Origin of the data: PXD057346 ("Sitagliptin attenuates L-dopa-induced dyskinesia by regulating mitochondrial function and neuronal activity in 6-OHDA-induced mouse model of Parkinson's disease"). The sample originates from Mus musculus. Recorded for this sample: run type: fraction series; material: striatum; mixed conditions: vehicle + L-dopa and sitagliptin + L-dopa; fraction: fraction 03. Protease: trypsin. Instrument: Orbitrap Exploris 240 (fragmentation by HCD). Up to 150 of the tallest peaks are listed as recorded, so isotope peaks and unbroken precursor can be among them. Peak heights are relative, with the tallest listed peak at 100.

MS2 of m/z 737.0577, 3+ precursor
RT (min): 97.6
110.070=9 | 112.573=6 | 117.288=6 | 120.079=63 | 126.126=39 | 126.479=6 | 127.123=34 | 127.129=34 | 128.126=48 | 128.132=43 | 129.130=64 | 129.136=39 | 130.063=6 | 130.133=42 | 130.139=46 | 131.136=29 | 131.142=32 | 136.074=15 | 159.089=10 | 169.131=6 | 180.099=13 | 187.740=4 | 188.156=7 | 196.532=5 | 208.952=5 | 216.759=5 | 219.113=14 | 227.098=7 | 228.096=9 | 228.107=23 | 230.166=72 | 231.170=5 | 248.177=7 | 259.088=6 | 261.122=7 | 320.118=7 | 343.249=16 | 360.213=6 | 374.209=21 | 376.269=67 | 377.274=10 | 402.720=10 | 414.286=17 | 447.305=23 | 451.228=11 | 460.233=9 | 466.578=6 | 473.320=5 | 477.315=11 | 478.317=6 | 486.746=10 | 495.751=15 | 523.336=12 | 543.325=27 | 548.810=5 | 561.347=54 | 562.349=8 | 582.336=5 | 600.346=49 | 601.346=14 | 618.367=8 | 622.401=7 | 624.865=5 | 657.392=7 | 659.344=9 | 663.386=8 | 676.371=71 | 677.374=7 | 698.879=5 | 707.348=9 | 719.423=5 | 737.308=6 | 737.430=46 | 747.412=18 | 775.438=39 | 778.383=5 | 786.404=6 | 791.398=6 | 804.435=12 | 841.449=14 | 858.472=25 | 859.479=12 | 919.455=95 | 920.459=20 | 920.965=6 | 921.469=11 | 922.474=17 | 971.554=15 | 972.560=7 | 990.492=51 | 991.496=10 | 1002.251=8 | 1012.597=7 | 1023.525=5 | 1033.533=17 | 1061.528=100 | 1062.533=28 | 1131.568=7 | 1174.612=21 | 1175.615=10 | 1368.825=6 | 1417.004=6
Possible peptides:
1) [TMT6plex]-IAEGFGDAALIM[Oxidation]VDNAK[TMT6plex] (99%)
Modified residues: a TMT 6/10/11-plex tag on the N-terminus, oxidation on M12 and a TMT 6/10/11-plex tag on K17 | Chemical formula: C92[13C]8H163N21[15N]2O30S | Error: -16.0 ppm | Explained intensity: 76% | Backbone bonds with an ion: 16 of 16 | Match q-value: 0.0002 | Neutral mass: 2208.151 Da | Stretches of unproven order: none
Labelled peaks: 120.079: imm(F) | 126.126: reporter | 127.123: reporter | 127.129: reporter | 128.126: reporter | 128.132: reporter | 129.130: reporter | 129.136: reporter | 130.133: reporter | 130.139: reporter | 131.136: reporter | 131.142: reporter | 230.166: intact tag | 231.170: intact tag+i | 261.122: int IM[Oxidation] | 320.118: int FGD | 343.249: b1 | 376.269: y1 | 377.274: y1+i | 414.286: b2 | 447.305: y2 | 543.325: b3 | 561.347: y3 | 562.349: y3+i | 582.336: b4-18 | 600.346: b4 | 601.346: b4+i | 659.344: y4-17 | 676.371: y4 | 677.374: y4+i | 747.412: b5 | 775.438: y5 | 804.435: b6 | 858.472: y6-64 | 859.479: y6-64+i | 919.455: b7 | 920.459: b7+i | 921.469: b7+2i | 922.474: y6 | 971.554: y7-64 | 972.560: y7-64+i | 990.492: b8 | 991.496: b8+i | 1033.533: a9 | 1061.528: b9 | 1062.533: b9+i | 1174.612: b10 | 1175.615: b10+i